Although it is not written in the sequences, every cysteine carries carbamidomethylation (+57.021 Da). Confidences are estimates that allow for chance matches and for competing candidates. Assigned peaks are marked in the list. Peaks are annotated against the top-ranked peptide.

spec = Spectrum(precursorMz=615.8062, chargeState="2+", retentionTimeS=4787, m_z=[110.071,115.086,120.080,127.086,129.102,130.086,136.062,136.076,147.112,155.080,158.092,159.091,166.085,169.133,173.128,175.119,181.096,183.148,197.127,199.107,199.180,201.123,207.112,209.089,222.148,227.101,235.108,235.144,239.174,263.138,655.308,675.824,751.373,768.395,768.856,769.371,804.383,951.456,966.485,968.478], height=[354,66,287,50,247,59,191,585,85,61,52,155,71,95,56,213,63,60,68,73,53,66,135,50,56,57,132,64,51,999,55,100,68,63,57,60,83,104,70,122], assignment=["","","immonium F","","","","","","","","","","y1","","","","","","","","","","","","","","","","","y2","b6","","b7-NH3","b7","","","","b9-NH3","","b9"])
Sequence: NNQGQLIAEPF
ID confidence: more likely than not
Neutral mass: 1229.598 Da

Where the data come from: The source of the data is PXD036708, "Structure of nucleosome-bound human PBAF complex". The sample was obtained from Homo sapiens. The sample: strain: Expi293F; material: purified recombinant PBAF complex bound to acetylated nucleosome; treatment: DSS cross-linking with ADP-BeF3. Digestion enzyme: trypsin. Measured on Q Exactive (HCD).